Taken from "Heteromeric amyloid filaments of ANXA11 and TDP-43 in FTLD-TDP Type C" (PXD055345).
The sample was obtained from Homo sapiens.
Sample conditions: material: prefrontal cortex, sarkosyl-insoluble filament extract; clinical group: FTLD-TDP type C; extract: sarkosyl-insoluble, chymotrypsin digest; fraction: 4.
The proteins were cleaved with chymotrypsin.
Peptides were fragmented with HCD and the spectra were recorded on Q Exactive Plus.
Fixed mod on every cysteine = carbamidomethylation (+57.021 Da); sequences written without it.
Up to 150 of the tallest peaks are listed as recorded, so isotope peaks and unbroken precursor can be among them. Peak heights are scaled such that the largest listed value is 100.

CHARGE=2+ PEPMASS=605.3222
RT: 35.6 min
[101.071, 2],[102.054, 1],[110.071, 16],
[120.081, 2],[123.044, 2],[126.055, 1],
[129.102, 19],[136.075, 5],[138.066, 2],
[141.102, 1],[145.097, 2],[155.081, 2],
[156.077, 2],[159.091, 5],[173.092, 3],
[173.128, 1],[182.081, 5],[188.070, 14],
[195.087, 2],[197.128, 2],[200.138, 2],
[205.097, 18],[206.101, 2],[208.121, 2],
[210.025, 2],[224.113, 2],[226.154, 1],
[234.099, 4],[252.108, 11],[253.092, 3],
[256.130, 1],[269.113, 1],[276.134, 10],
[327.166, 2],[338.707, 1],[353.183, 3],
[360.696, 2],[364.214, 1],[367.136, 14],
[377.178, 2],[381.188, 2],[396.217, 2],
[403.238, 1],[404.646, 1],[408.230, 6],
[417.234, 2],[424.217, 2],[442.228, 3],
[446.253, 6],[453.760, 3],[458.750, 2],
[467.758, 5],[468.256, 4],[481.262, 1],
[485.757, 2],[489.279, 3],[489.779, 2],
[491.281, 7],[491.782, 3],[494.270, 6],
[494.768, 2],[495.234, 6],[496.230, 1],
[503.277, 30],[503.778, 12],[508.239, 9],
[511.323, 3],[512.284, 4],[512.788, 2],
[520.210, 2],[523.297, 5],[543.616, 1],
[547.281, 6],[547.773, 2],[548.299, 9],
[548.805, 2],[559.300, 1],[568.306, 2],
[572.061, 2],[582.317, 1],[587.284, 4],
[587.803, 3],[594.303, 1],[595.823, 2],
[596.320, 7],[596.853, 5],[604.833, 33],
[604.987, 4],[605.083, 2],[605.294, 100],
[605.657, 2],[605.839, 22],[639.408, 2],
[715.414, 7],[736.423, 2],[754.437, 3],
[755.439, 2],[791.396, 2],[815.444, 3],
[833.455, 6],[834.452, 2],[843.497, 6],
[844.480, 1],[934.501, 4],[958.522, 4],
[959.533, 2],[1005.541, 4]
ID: GGHDKPKITAW
Match confidence: 99%
Calculated monoisotopic mass: 1208.6302 Da; Explained intensity: 41%; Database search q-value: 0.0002; Protein: Vesicular inhibitory amino acid transporter (SLC32A1, Q9H598); Residues: 109-119; Residues whose order the peaks leave open: P6-K7
Annotated peaks:
503.277: b_10++
205.097: y_1+
110.071: Imm-H
367.136: b_4+
503.778: b_10++ isotope
252.108: b_3+
276.134: y_2+
548.299: y_9++
596.320: p-H2O++
715.414: y_6+
408.230: b_8-H2O++
494.270: b_10-H2O++
495.234: b_5+
833.455: b_8+
843.497: y_7+
467.758: b_9++
159.091: Imm-W
1005.541: b_10+
234.099: b_3-H2O+
958.522: y_8+
468.256: b_9++ isotope
934.501: b_9+
815.444: b_8-H2O+
173.092: internal TA
253.092: internal HD
511.323: internal PKITA
458.750: b_9-H2O++
145.097: internal TA-CO
548.805: y_9++ isotope
155.081: internal TA-H2O
377.178: y_3+
568.306: y_10-NH3++
360.696: b_7++
959.533: y_8+ isotope
417.234: b_8++
834.452: b_8+ isotope
195.087: internal GH
494.768: b_10-H2O++ isotope
224.113: a_3+
206.101: y_1+ isotope
381.188: internal HDK
226.154: internal KP